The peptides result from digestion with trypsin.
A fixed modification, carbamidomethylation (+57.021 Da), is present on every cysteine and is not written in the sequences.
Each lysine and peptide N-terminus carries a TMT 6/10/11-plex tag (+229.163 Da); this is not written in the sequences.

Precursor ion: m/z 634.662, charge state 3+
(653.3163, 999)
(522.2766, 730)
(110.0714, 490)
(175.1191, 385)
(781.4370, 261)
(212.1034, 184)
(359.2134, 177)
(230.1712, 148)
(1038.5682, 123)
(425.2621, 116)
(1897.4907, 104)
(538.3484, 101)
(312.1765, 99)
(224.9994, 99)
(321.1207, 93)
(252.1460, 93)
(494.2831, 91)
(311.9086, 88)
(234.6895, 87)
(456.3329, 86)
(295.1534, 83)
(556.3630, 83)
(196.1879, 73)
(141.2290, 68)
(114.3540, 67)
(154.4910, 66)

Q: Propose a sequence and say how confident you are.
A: {"EYMPNGSLNELLHR": "99%"}

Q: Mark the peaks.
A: immonium H 110.0714, y1 175.1191, internal-PN 212.1034, whole tag 230.1712, y2-17 295.1534, y2 312.1765, b1 359.2134, y3 425.2621, a2 494.2831, b2 522.2766, y4 538.3484, b3 653.3163, y6 781.4370, y9 1038.5682

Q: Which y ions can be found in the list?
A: y1, y2, y3, y4, y6 and y9.

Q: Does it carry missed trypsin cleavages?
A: There are none.

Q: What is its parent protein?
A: Receptor-interacting serine/threonine-protein kinase 2 (RIPK2, O43353), residues 96 to 109.